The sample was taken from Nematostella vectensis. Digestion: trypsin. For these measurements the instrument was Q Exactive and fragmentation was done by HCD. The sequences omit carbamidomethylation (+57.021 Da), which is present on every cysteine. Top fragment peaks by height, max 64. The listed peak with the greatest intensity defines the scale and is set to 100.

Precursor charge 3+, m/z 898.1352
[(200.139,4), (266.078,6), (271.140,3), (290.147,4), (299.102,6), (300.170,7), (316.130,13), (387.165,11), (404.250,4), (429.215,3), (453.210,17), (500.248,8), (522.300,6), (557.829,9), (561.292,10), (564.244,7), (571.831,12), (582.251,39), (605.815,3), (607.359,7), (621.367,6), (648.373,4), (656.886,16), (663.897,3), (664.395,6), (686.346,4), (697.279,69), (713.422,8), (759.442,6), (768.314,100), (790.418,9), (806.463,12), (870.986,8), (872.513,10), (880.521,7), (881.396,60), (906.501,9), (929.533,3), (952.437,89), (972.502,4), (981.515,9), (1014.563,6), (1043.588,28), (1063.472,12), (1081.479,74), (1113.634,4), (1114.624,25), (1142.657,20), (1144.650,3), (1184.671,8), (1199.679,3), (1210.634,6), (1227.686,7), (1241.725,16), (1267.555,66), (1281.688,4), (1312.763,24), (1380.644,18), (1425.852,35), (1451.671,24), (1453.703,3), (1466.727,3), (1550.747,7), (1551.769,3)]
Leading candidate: KPLSIGYLGNVVALWEALADEYDR (prob. 0.99)
Mods: none | Formula: C124H190N30O37 | Monoisotopic mass: 2691.3908 Da | Explained intensity: 83% | Backbone bonds with an ion: 15 of 23 | Precursor neutral mass: 2691.384 Da
Peak annotations:
[(200.139,4) = unknown, (266.078,6) = unknown, (271.140,3) = GNV internal, (290.147,4) = y2, (299.102,6) = unknown, (300.170,7) = LW internal, (316.130,13) = WE internal, (387.165,11) = WEA internal, (404.250,4) = unknown, (429.215,3) = LWE internal, (453.210,17) = y3, (500.248,8) = ALWE internal, (522.300,6) = b10++, (557.829,9) = unknown, (561.292,10) = unknown, (564.244,7) = y4-H2O, (571.831,12) = b11++, (582.251,39) = y4, (605.815,3) = unknown, (607.359,7) = unknown, (621.367,6) = b12++, (648.373,4) = b13-NH3++, (656.886,16) = b13++, (663.897,3) = unknown, (664.395,6) = unknown, (686.346,4) = unknown, (697.279,69) = y5, (713.422,8) = b14++, (759.442,6) = b7, (768.314,100) = y6, (790.418,9) = unknown, (806.463,12) = b15++, (870.986,8) = b16++, (872.513,10) = b8, (880.521,7) = unknown, (881.396,60) = y7, (906.501,9) = b17++, (929.533,3) = unknown, (952.437,89) = y8, (972.502,4) = unknown, (981.515,9) = unknown, (1014.563,6) = unknown, (1043.588,28) = b10, (1063.472,12) = y9-H2O, (1081.479,74) = y9, (1113.634,4) = unknown, (1114.624,25) = unknown, (1142.657,20) = b11, (1144.650,3) = unknown, (1184.671,8) = unknown, (1199.679,3) = unknown, (1210.634,6) = unknown, (1227.686,7) = unknown, (1241.725,16) = b12, (1267.555,66) = y10, (1281.688,4) = unknown, (1312.763,24) = b13, (1380.644,18) = y11, (1425.852,35) = b14, (1451.671,24) = y12, (1453.703,3) = unknown, (1466.727,3) = unknown, (1550.747,7) = y13, (1551.769,3) = unknown]